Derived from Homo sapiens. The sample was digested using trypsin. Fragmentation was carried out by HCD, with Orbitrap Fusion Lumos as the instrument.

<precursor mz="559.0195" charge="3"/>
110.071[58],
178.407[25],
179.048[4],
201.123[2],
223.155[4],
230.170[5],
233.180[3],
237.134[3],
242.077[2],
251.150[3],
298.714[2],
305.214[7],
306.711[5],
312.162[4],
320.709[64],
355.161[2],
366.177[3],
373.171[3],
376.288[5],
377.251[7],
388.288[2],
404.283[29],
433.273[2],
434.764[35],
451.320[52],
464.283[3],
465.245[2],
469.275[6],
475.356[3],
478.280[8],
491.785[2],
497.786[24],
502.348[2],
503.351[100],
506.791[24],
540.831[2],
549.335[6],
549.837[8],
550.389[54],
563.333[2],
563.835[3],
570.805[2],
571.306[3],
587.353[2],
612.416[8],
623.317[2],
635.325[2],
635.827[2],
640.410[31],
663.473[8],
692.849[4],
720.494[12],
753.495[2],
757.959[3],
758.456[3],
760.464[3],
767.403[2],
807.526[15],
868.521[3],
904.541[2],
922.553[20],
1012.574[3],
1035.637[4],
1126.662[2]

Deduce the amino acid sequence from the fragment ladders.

The precursor's neutral mass is 1674.037 Da, given m/z 559.0195 and charge 3+.

y series, read from the C-terminus, beginning at water plus a proton (19.018):
y1 451.320: +432.302 = K(+304.21)
y2 550.389: +99.069 = V
y3 663.473: +113.084 = L/I
y4 720.494: +57.021 = G
y5 807.526: +87.032 = S
y6 922.553: +115.027 = D
y7 1035.637: +113.084 = L/I
Delta (MH+ - last y): 639.41 = residues left unassigned

The b series goes from the N-terminus, and its starting value is a proton (1.007):
b1 404.283: +403.276 = V with the terminal +304.21
b2 503.351: +99.068 = V
b3 640.410: +137.059 = H
b4 753.495: +113.085 = L/I
b5 868.521: +115.026 = D
b7 1012.574: +144.053 = a gap that fits G + S (order open)
Spacing between the final b ion and MH+ minus water: 644.46 = residues left unassigned

Matched to (+304.21)-VVHIDSGIVK(+304.21), 1674.033 Da calc. Note that the steps do not separate L from I.

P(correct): 99%
Matched peaks: 451.320 [y1], 550.389 [y2], 663.473 [y3], 720.494 [y4], 807.526 [y5], 922.553 [y6], 1035.637 [y7], 404.283 [b1], 503.351 [b2], 640.410 [b3], 320.709 [b3 2+], 753.495 [b4], 377.251 [b4 2+], 868.521 [b5], 434.764 [b5 2+], 478.280 [b6 2+], 1012.574 [b7], 506.791 [b7 2+], 563.333 [b8 2+], 904.541 [y6-H2O], 469.275 [b6-H2O 2+], 497.786 [b7-H2O 2+], 376.288 [a1], 475.356 [a2], 612.416 [a3], 223.155 [HI-CO internal], 237.134 [VH internal], 251.150 [HI internal], 366.177 [HID internal], 373.171 [IDSG internal], 465.245 [VHID internal], 110.071 [H immonium], 305.214 [intact tag]